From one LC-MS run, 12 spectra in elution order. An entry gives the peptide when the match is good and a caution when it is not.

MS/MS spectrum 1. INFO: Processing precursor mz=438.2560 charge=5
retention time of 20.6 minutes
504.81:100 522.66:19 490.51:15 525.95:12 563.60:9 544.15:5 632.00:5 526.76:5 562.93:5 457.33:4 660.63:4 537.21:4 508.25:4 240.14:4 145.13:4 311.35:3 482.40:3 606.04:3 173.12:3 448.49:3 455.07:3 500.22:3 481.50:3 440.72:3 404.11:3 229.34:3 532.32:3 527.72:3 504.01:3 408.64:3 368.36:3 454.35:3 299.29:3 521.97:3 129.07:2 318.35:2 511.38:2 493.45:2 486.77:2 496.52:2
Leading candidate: TAAE[+57.0215]KPAAKPAAKPAAAKPAAAK
ID confidence: 10%
Other contenders: TAAEKPAAK[+57.0215]PAAKPAAAKPAAAK (10%); TAAEK[+57.0215]PAAKPAAKPAAAKPAAAK (10%)
Interpreted peaks under the best match: 632.00: y14²⁺; 457.33: y5; 173.12: b2

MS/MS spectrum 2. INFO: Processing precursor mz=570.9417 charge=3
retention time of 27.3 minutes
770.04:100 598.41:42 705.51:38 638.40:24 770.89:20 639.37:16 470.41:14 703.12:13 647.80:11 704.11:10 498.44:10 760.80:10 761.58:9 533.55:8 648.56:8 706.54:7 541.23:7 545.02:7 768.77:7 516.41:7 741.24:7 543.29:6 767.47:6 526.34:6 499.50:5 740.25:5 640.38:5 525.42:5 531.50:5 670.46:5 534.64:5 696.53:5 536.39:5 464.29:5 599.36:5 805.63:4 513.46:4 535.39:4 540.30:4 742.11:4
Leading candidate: TAEDVAETAK[+57.0215]SSTTSR
ID confidence: 40%
Other contenders: TAEDVAE[+57.0215]TAKSSTTSR (30%)
Interpreted peaks under the best match: 770.04: y14²⁺; 598.41: y11²⁺; 705.51: y13²⁺; 638.40: y6; 647.80: y12²⁺; 498.44: y9²⁺; 464.29: y4

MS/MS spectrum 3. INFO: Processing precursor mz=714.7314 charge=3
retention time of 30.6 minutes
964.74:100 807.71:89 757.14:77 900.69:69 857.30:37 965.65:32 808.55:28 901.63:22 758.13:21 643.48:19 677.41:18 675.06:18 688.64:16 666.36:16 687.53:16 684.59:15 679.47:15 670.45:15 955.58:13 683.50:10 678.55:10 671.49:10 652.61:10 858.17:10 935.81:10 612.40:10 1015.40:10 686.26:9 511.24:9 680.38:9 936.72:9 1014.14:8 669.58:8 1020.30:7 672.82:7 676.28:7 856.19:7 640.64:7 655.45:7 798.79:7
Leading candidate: LTGASVTPISSRAAATK[+57.0215]PAASK
ID confidence: 30%
Other contenders: none in contention
Interpreted peaks: 964.74: y20²⁺; 807.71: y16²⁺; 757.14: y15²⁺; 900.69: y18²⁺; 857.30: y17²⁺; 683.50: b15-H2O²⁺; 612.40: b7-H2O or b13-H2O²⁺; 1015.40: y21²⁺; 511.24: b6-H2O

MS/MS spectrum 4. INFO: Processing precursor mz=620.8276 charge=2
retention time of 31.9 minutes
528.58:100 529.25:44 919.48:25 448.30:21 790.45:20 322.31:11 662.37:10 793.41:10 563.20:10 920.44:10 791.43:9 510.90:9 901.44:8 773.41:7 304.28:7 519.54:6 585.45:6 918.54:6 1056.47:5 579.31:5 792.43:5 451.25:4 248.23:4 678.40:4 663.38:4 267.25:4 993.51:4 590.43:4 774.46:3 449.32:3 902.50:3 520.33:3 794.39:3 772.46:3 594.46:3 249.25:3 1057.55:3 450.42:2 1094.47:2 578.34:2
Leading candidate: ALHQ[+0.9840]QVDSLTK
ID confidence: 80%
Other contenders: ALHQQ[+0.9840]VDSLTK (20%)
Interpreted peaks under the best match: 528.58: y9²⁺; 919.48: y8; 448.30: y4; 790.45: y7; 322.31: b3; 662.37: y6; 793.41: b7; 563.20: y5; 920.44: y8+i; 791.43: y7+i; 901.44: y8-H2O; 773.41: y7-NH3; 304.28: b3-H2O; 585.45: y10²⁺; 1056.47: y9; 579.31: b5; 451.25: b4; 248.23: y2; 678.40: b6; 663.38: y6+i; 993.51: b9; 774.46: y7-NH3+i; 449.32: y4+i; 794.39: b7+i; 772.46: y7-H2O; 1057.55: y9+i; 1094.47: b10

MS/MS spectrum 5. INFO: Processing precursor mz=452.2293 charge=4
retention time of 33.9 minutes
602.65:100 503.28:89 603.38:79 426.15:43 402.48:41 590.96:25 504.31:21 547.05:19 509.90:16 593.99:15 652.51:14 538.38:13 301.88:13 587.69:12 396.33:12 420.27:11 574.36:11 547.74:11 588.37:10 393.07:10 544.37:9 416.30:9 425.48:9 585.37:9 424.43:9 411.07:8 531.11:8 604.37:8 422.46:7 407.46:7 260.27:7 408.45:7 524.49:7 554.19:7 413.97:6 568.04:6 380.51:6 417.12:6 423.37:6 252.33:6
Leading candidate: KNTEKE[+57.0215]GSSWVGGIEK
ID confidence: 10%
Other contenders: KNTE[+57.0215]KEGSSWVGGIEK (5%); KNTEK[+57.0215]EGSSWVGGIEK (5%); K[+57.0215]NTEKEGSSWVGGIEK (5%)
Interpreted peaks under the best match: 602.65: b10²⁺ or y6; 503.28: y5; 402.48: b10³⁺; 504.31: y5+i; 509.90: b9²⁺; 652.51: b11²⁺; 585.37: y6-NH3; 252.33: y5²⁺

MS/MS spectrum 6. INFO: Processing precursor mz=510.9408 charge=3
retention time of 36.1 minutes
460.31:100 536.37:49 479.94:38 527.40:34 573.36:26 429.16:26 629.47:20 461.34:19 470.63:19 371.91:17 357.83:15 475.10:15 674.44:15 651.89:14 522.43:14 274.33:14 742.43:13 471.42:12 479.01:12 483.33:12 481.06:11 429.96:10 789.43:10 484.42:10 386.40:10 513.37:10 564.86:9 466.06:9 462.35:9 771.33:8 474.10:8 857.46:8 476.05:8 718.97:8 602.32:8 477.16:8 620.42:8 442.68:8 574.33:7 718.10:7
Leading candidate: KKDE[+57.0215]ALDTLGEVR
ID confidence: 25%
Other contenders: [+57.0215]-KKDEALDTLGEVR (15%); KK[+57.0215]DEALDTLGEVR (10%); K[+57.0215]KDEALDTLGEVR (10%)
Interpreted peaks under the best match: 460.31: y4; 536.37: b9²⁺; 479.94: b8²⁺; 527.40: b9-H2O²⁺; 573.36: y5; 429.16: b7²⁺; 461.34: y4+i; 371.91: b6²⁺; 674.44: y6; 274.33: y2; 742.43: b6; 789.43: y7; 564.86: b10²⁺; 857.46: b7; 620.42: b11-H2O²⁺; 442.68: y8-H2O²⁺; 574.33: y5+i

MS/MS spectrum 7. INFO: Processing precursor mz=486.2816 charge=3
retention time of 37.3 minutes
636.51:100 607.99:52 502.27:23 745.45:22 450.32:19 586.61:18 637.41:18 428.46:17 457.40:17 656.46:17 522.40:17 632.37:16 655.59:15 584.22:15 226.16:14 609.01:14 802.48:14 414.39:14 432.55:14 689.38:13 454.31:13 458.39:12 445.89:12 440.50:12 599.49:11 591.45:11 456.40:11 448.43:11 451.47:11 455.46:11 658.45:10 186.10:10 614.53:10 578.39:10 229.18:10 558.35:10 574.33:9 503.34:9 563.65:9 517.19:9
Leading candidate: GKVEIQLDK[+57.0215]IEK
ID confidence: 25%
Other contenders: GKVEIQLDKIE[+57.0215]K (15%); [+57.0215]-GKVEIQLDKIEK (10%); GKVEIQLD[+57.0215]KIEK (10%)
Interpreted peaks under the best match: 636.51: y10²⁺; 522.40: y8²⁺; 655.59: b6; 802.48: y6; 414.39: b4; 689.38: y5; 591.45: b10²⁺; 186.10: b2; 574.33: y4

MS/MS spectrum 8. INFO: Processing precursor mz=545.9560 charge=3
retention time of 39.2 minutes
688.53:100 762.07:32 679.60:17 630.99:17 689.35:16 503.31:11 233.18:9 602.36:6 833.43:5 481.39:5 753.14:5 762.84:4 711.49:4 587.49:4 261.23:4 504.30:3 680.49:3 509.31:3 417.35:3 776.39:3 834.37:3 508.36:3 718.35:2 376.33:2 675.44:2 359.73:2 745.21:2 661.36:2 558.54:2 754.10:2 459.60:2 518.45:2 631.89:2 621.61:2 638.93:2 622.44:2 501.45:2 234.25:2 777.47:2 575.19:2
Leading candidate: LFDSLVKDGE[+57.0215]KAEK
ID confidence: 30%
Other contenders: LFDSLVKDGEK[+57.0215]AEK (25%); LFDSLVKDGEKAE[+57.0215]K (20%)
Interpreted peaks under the best match: 688.53: y12²⁺; 762.07: y13²⁺; 679.60: y12-H2O²⁺; 630.99: y11²⁺; 233.18: a2; 833.43: y7; 481.39: y8²⁺; 587.49: y10²⁺; 261.23: b2; 417.35: y7²⁺; 834.37: y7+i; 718.35: y6; 376.33: b3; 675.44: b6; 359.73: y6²⁺; 661.36: y5

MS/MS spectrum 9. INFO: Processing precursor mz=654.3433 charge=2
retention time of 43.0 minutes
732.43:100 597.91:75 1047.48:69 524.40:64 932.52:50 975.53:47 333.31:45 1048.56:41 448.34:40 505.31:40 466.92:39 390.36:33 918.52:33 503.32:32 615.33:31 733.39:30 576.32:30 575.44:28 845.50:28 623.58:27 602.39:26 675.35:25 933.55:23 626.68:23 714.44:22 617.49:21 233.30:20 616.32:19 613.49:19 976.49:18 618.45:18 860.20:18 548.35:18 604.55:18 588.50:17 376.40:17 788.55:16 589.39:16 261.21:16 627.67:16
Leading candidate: LFDSLVKDGE[+57.0215]K
ID confidence: 35%
Other contenders: LFDSLVK[+57.0215]DGEK (25%); LFDSLVKD[+57.0215]GEK (10%)
Interpreted peaks under the best match: 732.43: y6; 597.91: y10²⁺; 1047.48: y9; 524.40: y9²⁺; 932.52: y8; 975.53: b9; 333.31: y2; 1048.56: y9+i; 505.31: y4; 466.92: y8²⁺; 390.36: y3; 918.52: b8; 733.39: y6+i; 576.32: b5; 845.50: y7; 675.35: b6; 933.55: y8+i; 714.44: y6-H2O; 233.30: a2; 976.49: b9+i; 548.35: a5; 376.40: b3; 261.21: b2

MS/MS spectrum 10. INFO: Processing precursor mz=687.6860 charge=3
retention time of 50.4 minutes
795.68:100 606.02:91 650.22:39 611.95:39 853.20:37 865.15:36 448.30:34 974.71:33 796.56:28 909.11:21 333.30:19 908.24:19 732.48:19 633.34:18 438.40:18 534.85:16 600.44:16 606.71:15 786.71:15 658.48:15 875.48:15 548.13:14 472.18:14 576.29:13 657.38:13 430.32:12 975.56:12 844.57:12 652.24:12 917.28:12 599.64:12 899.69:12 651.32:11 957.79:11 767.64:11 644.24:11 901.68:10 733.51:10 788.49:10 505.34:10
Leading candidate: none found

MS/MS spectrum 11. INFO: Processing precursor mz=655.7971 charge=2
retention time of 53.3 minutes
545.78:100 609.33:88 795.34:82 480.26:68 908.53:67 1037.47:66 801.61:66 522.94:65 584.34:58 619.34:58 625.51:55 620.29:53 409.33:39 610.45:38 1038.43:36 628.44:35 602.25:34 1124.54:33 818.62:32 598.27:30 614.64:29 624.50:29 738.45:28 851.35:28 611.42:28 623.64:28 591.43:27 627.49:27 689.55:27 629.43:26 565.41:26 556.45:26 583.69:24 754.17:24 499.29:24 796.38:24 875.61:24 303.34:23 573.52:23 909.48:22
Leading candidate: WSELE[+57.0215]EAFDK
ID confidence: 55%
Other contenders: WSE[+57.0215]LEEAFDK (15%)
Interpreted peaks under the best match: 609.33: y5; 795.34: y6; 480.26: y4; 908.53: y7; 1037.47: y8; 409.33: y3; 610.45: y5+i; 1038.43: y8+i; 1124.54: y9; 796.38: y6+i; 909.48: y7+i

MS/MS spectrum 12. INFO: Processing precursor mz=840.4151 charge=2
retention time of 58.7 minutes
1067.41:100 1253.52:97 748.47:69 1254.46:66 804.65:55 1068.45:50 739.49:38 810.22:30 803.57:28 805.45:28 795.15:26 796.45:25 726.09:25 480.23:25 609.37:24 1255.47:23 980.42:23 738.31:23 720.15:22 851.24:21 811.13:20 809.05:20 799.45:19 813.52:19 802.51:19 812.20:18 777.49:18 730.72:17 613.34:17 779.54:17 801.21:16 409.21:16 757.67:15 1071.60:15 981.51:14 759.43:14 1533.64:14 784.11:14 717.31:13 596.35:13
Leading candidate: ALGK[+57.0215]WSELEEAFDK
ID confidence: 70%
Other contenders: none in contention
Interpreted peaks: 1067.41: y9; 1253.52: y10; 748.47: y12²⁺; 1254.46: y10+i; 804.65: y13²⁺; 1068.45: y9+i; 739.49: y12-H2O²⁺; 480.23: y4; 609.37: y5; 980.42: y8; 738.31: y6; 851.24: y7; 613.34: b5; 409.21: y3 or b4-H2O; 1071.60: b9; 981.51: y8+i; 1533.64: b13; 596.35: b5-NH3

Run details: The sample was taken from Pseudomonas putida KT2440. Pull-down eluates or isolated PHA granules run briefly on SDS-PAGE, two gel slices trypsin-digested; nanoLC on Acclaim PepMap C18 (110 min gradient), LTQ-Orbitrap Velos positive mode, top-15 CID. Sample conditions: strain: KT2440; material: soluble cell lysate, Ni-Sepharose eluate; treatment: His6-PhaF bait pull-down; medium: M63 nitrogen-limited minimal medium with 15 mM sodium octanoate; time: 24 hours; extract: Ni-Sepharose affinity elution. Proteins were proteolysed with trypsin. The instrument was LTQ Orbitrap Velos, and the fragmentation method was CID. MS2 resolution: low (0.5 m/z tolerance).